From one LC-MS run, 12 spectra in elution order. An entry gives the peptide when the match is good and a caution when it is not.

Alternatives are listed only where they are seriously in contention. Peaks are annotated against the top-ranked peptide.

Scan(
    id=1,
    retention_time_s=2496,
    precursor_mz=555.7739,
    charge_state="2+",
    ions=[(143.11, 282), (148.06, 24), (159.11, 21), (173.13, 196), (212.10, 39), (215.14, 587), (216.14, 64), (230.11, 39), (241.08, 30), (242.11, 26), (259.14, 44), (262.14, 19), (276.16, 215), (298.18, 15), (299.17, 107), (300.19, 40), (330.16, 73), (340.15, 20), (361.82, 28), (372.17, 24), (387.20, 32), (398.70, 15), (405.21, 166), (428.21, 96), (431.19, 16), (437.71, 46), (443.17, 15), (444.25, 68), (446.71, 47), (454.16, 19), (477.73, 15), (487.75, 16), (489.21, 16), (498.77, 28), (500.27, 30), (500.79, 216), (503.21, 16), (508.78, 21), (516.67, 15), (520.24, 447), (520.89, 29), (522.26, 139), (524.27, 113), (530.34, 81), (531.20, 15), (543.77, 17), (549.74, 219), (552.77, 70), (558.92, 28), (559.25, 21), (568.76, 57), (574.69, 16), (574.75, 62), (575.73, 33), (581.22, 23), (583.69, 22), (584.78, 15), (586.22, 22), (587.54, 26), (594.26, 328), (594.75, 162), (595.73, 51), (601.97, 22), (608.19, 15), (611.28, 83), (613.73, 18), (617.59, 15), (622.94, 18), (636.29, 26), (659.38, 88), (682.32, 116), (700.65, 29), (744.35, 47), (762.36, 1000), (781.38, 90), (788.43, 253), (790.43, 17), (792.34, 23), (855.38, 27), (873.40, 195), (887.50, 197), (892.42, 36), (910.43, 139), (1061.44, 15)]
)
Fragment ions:
a2 173.13
b3 330.16
y4-17 431.19
y8-18^2 446.71
b5 500.27
y5-17 594.26
y5 611.28
y6 682.32
y7 781.38
y8-18 892.42
y8 910.43
Putative peptide: SIEVAYSGER (55%)

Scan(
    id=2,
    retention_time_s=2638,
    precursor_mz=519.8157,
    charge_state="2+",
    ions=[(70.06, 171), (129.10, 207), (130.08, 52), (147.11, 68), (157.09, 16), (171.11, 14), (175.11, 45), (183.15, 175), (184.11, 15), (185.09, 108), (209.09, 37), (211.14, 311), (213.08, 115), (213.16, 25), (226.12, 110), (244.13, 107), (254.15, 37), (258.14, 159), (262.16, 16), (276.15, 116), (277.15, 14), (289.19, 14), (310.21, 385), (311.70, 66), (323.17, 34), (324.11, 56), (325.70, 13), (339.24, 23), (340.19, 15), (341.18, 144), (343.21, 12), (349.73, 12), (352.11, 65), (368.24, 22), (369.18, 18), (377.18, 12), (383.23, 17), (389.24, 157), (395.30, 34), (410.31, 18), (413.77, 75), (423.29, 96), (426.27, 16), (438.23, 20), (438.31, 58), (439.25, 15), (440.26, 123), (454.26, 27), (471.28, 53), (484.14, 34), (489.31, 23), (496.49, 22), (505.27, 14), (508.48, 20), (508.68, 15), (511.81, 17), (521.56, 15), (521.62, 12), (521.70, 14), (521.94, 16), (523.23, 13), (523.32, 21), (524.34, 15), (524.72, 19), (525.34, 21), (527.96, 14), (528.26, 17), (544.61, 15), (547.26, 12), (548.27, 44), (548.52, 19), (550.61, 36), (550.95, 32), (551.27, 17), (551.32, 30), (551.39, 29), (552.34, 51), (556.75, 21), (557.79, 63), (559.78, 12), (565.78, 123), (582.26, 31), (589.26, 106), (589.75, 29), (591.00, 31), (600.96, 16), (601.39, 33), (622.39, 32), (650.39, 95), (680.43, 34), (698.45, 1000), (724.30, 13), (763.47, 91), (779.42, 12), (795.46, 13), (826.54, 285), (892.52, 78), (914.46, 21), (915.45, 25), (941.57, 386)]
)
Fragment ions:
a2 185.09
b2 213.08
DK internal 244.13
y2-18 258.14
y2 276.15
PLV internal 310.21
b3-18 323.17
b6^2 325.70
b3 341.18
y6^2 349.73
y3 389.24
y7^2 413.77
PLVI internal 423.29
b4 438.23
KPLV internal 438.31
DKPL internal 454.26
y8^2 471.28
a5 523.32
b5 551.32
PLVIE internal 552.34
y5 601.39
a6 622.39
b6 650.39
y6-18 680.43
y6 698.45
b7 763.47
y7 826.54
b8 892.52
y8 941.57
Putative peptide: PDKPLVIEK (99%)
Mods: none; Calculated mass: 1037.6121 Da; Precursor error: +4.6 ppm; Cleavage: one end was not made by the enzyme

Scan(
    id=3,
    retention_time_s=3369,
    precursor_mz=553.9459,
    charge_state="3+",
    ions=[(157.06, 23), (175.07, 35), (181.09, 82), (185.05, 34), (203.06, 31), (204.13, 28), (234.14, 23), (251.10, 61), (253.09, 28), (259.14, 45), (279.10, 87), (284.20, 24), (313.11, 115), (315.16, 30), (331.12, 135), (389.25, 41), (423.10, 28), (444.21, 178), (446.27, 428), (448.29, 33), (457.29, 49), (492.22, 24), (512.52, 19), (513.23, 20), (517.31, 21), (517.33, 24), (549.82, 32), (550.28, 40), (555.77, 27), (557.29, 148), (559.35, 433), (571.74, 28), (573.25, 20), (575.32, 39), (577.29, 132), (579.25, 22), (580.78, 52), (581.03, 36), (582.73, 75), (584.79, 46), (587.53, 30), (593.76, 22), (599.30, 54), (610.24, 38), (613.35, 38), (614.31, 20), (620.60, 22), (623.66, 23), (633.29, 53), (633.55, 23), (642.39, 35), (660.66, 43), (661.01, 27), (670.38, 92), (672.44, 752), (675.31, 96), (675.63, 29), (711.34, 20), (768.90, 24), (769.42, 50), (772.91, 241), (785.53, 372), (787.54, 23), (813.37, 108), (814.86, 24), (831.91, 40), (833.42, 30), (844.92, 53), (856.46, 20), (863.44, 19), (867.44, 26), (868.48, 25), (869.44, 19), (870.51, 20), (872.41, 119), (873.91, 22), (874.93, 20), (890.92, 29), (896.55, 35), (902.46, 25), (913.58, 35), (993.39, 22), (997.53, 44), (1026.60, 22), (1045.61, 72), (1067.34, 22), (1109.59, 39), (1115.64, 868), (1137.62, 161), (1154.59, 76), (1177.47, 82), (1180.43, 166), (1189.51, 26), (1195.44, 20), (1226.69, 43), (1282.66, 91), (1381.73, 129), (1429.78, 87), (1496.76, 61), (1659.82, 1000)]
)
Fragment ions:
y2 234.14
a2 251.10
b2 279.10
y5 517.33
y11-18^2 575.32
y7 769.42
y8 868.48
y9 997.53
y12 1282.66
y13 1381.73
y14 1496.76
parent 1659.82
Putative peptide: YDVN[+0.9840]GIEVHDLGLSK (60%)

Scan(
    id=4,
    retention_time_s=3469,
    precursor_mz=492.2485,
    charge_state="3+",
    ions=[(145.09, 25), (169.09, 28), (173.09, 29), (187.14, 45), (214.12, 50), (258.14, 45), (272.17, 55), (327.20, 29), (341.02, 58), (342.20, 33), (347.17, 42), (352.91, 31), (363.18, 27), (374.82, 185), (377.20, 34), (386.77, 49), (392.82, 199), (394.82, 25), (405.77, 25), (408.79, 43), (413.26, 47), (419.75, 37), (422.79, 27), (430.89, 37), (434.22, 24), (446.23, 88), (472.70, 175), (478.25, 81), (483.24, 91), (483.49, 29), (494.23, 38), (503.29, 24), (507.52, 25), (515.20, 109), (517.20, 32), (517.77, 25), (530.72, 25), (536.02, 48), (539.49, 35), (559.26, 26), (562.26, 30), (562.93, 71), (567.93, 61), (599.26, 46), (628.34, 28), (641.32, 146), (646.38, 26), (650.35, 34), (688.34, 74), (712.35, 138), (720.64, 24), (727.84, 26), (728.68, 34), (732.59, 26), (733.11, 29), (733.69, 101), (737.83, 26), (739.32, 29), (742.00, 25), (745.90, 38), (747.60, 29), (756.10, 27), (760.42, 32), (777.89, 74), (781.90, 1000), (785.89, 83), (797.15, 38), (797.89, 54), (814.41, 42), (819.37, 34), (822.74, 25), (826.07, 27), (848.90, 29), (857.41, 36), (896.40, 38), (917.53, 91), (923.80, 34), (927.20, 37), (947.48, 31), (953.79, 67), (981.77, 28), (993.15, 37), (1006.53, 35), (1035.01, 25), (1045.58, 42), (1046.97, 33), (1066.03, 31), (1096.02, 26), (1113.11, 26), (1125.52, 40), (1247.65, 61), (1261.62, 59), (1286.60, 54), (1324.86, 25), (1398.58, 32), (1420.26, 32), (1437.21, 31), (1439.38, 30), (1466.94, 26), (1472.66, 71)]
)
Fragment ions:
b2 214.12
y2-18 258.14
b3 327.20
y3 377.20
y4 478.25
y5 641.32
y12^2 688.34
y6 712.35
y11 1261.62
Putative peptide: VNLAETLAYTTEK plus a sodium ion in place of a proton (+21.982 Da), site not determined (40%)

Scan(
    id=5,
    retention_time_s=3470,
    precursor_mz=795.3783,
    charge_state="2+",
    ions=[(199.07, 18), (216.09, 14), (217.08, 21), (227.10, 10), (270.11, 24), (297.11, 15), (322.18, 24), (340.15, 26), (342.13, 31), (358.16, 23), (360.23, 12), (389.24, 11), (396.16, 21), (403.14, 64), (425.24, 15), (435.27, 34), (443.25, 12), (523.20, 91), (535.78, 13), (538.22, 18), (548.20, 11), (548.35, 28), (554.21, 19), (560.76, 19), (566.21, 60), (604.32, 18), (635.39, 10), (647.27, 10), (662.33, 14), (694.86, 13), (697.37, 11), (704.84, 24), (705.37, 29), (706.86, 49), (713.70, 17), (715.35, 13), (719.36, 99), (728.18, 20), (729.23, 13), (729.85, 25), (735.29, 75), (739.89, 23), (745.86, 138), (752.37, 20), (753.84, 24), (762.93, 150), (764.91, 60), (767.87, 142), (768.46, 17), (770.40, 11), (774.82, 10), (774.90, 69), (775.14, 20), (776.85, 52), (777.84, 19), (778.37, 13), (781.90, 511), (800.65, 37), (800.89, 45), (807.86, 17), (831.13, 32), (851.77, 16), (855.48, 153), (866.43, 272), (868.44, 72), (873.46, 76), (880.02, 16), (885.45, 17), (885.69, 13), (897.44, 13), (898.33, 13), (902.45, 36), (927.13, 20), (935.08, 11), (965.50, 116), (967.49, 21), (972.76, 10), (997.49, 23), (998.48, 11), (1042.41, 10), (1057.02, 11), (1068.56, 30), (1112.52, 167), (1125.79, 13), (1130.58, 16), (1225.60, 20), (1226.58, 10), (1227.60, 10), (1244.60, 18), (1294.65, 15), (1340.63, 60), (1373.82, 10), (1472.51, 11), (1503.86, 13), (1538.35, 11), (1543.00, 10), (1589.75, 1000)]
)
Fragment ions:
y2 297.11
b3 322.18
b4 435.27
y4 523.20
b5 548.35
b6 635.39
b13^2 704.84
y6 735.29
b8 855.48
y7 898.33
y9 1042.41
parent 1589.75
Putative peptide: IAHLISGYPDPEDY (90%)
Mods: none; Calculated mass: 1588.7409 Da; Precursor error: +0.7 ppm; Cleavage: one end was not made by the enzyme

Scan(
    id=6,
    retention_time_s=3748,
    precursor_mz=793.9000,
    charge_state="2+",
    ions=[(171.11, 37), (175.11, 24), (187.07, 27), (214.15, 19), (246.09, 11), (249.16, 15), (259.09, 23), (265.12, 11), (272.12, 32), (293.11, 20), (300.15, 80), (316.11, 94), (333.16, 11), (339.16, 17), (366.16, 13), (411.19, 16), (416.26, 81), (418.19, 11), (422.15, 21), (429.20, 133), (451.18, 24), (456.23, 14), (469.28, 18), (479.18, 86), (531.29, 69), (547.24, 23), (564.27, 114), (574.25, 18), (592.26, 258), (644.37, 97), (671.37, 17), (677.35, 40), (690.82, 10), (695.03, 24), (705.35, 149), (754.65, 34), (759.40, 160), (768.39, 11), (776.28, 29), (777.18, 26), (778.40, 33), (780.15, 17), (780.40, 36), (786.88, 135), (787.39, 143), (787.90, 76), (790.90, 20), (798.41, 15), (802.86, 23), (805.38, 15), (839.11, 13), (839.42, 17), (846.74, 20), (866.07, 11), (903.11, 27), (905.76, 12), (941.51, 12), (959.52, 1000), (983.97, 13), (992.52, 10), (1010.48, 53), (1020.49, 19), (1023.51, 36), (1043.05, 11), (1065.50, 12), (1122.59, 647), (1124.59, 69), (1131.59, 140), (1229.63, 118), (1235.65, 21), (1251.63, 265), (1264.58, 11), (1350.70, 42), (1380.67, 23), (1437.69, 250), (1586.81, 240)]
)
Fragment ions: none
Putative peptide: no reliable match

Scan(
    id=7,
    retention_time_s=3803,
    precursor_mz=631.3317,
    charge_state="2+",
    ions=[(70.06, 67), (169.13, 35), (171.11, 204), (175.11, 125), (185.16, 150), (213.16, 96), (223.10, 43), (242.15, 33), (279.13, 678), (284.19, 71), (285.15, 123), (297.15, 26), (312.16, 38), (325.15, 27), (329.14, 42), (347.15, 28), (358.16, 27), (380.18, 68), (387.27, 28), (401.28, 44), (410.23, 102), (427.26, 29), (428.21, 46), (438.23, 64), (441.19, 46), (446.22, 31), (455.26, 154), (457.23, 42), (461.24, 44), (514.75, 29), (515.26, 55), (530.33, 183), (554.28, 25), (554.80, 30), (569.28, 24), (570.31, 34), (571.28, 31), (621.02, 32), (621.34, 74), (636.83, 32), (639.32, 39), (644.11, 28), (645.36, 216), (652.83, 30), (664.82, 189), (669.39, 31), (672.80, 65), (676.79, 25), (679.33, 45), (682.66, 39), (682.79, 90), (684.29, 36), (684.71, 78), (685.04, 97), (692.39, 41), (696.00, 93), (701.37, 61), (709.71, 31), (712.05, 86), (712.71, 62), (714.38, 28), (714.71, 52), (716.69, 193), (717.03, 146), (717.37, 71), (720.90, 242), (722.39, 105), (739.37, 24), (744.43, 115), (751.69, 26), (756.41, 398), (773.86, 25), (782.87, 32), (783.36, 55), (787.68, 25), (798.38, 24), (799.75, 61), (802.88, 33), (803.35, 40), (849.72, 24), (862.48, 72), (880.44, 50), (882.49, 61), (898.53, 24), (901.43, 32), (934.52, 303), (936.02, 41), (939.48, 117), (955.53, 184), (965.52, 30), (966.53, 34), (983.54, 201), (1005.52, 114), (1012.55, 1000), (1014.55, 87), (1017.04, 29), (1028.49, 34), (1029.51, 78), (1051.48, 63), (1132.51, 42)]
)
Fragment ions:
Imm-P 70.06
a2 185.16
b2 213.16
y2 279.13
y3 380.18
y4-18 461.24
b5 570.31
b6 669.39
b8 882.49
b9-18 965.52
b9-17 966.53
b9 983.54
Putative peptide: IVLDEVNVTPY (90%)
Mods: none; Calculated mass: 1260.6602 Da; Precursor error: -9.0 ppm; Cleavage: one end was not made by the enzyme

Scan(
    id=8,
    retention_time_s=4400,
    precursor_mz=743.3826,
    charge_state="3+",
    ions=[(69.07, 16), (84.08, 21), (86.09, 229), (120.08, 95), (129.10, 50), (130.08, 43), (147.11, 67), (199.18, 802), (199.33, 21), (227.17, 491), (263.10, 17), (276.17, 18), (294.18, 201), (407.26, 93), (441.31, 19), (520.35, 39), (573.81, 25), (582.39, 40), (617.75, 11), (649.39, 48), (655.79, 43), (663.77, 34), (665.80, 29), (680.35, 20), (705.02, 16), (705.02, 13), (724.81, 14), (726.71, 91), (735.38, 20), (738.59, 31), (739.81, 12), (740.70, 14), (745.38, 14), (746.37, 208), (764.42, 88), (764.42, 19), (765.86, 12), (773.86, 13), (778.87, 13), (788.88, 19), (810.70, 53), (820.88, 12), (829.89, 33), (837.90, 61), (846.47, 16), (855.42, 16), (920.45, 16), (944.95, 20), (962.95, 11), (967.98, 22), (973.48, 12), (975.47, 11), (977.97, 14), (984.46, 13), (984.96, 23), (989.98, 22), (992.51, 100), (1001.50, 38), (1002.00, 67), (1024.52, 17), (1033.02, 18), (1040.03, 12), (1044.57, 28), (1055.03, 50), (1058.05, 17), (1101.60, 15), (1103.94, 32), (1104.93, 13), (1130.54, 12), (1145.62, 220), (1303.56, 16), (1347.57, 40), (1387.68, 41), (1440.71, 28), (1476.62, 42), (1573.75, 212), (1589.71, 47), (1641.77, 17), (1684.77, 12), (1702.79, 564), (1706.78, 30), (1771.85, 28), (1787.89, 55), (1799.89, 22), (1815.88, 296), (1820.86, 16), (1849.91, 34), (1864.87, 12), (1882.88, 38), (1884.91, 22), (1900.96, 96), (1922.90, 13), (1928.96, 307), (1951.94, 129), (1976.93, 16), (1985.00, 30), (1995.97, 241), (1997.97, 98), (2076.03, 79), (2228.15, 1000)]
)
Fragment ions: none
Putative peptide: unidentified

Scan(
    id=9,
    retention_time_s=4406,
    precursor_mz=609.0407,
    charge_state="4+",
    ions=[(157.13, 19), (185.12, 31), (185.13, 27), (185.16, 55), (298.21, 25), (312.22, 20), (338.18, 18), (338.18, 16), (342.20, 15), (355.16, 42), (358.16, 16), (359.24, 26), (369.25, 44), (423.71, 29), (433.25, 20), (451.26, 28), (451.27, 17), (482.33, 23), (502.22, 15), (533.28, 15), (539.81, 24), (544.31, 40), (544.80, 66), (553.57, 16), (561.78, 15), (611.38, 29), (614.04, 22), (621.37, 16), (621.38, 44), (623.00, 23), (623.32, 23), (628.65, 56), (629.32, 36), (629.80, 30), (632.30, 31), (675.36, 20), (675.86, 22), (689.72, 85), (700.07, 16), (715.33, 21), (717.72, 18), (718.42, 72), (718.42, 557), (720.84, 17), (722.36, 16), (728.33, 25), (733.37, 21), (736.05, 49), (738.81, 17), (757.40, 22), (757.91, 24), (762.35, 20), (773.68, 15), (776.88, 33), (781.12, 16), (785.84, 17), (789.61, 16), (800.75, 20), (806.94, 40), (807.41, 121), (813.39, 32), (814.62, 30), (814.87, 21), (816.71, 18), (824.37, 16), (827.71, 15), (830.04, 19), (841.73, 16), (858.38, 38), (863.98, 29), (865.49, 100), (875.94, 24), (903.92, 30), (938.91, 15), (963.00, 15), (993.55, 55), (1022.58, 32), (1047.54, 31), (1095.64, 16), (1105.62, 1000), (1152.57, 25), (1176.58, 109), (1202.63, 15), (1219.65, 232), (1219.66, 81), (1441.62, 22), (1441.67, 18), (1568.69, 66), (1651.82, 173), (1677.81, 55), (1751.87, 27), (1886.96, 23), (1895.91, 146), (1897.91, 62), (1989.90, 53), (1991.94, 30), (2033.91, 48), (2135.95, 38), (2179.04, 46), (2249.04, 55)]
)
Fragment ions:
b2 185.13
b3 298.21
y2 338.18
PEQ internal 355.16
b4 369.25
y7^2 433.25
y3 451.27
b5 482.33
PGLIY internal 544.31
b6 611.38
y5 621.37
y6 718.42
y7 865.49
y8 993.55
b10 1047.54
y10-17 1202.63
y10 1219.65
b14 1568.69
y18 2135.95
y19 2249.04
Putative peptide: IALALEGSEYEPEQFPGLIYR + a calcium ion in place of two protons (+37.947 Da) (site open) (90%)

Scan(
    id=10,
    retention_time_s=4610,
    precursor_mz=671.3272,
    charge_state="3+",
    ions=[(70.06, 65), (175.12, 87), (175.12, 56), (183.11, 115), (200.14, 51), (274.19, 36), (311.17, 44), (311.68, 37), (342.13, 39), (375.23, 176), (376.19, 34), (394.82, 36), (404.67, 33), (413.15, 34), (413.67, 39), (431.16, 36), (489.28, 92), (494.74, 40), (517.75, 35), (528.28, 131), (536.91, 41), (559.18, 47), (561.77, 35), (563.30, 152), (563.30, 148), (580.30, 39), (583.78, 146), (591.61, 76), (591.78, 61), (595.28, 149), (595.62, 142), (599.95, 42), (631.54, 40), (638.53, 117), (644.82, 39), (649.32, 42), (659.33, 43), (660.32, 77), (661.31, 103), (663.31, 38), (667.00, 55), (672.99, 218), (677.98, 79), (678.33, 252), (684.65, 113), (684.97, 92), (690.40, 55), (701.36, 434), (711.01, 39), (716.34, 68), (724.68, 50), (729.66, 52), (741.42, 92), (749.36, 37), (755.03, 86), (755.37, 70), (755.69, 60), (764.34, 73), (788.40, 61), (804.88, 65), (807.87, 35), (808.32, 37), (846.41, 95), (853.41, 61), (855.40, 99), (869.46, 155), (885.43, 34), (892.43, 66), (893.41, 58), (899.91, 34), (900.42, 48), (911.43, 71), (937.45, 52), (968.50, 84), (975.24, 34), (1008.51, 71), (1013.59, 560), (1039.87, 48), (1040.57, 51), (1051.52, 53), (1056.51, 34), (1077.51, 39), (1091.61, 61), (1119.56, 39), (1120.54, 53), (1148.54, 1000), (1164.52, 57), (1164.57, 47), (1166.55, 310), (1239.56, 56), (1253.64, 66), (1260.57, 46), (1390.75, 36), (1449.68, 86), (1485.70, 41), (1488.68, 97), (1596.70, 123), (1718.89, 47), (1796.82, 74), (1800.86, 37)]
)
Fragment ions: none
Putative peptide: unidentified

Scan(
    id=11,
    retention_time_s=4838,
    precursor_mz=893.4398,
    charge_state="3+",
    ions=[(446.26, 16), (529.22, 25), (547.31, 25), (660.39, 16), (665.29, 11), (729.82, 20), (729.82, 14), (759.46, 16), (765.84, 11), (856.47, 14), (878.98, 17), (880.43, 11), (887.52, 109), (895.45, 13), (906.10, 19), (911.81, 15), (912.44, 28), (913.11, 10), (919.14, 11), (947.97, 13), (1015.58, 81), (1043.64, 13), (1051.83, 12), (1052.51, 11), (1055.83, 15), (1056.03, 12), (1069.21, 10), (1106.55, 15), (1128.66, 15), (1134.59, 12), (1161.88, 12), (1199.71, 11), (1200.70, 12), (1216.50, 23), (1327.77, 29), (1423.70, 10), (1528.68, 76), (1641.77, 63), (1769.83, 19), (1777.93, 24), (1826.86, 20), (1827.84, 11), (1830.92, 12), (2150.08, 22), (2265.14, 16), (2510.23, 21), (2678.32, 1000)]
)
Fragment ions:
y4 446.26
b6 529.22
y5 547.31
y6 660.39
y7 759.46
y9 887.52
y10 1015.58
y11 1128.66
y12 1199.71
y14 1327.77
y21 2150.08
y22 2265.14
parent 2678.32
Putative peptide: AEGGVDPMEC[+57.0215]VAIGAAIQGAVLTGEIK + a sodium ion in place of a proton (+21.982 Da) (site open) (40%)

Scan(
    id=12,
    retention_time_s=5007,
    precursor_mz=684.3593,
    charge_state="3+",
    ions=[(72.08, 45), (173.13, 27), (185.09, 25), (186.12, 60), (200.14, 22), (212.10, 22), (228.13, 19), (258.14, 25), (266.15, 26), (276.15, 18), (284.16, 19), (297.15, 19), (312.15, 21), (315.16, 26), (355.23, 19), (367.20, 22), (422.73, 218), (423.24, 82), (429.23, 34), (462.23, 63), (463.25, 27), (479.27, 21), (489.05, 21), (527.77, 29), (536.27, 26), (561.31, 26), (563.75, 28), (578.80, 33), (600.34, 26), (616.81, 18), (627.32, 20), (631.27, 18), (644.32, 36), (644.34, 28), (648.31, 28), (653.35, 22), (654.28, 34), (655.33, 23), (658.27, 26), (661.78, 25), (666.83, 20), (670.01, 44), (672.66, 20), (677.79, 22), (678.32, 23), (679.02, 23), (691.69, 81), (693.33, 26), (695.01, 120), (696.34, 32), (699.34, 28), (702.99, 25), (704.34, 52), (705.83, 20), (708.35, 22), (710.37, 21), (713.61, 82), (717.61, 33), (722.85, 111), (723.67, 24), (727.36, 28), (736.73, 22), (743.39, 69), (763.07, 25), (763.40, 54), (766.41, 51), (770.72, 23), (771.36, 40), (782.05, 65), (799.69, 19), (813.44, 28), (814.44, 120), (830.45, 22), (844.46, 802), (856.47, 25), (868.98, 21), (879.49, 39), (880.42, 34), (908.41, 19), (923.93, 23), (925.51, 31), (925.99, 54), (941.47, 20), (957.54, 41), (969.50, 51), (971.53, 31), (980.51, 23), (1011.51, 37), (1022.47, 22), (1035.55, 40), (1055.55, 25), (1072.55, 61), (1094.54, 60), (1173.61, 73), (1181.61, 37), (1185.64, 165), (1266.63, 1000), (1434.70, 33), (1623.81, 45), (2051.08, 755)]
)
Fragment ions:
a2 173.13
y2-18 258.14
PSV-18 internal 266.15
PSV internal 284.16
b3-18 297.15
b3 315.16
y7^2 422.73
ITDV internal 429.23
y3 462.23
y8^2 479.27
y4 561.31
b6 644.32
b7 743.39
y7 844.46
b8 856.47
b9-18 925.51
y16^2 925.99
y8 957.54
y17^2 969.50
b10 1094.54
y14 1623.81
Putative peptide: ISNITDVLSELPSVVWEK and a sodium ion in place of a proton (+21.982 Da), position not fixed by the fragments (90%)

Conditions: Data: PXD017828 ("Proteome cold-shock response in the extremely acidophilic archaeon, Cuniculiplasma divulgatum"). Source species: Cuniculiplasma divulgatum. The study asks how the acidophilic archaeon Cuniculiplasma divulgatum responds to a short cold shock. Triplicate exponential cultures grown at 37 °C were split; one half was placed at 0 °C for 3 h while the other half stayed at 37 °C, and intracellular proteomes were compared by label-free quantification. Recorded for this sample: strain: S5 (JCM 30642T); material: cells; medium: modified DSMZ medium 88. The peptides result from digestion with trypsin.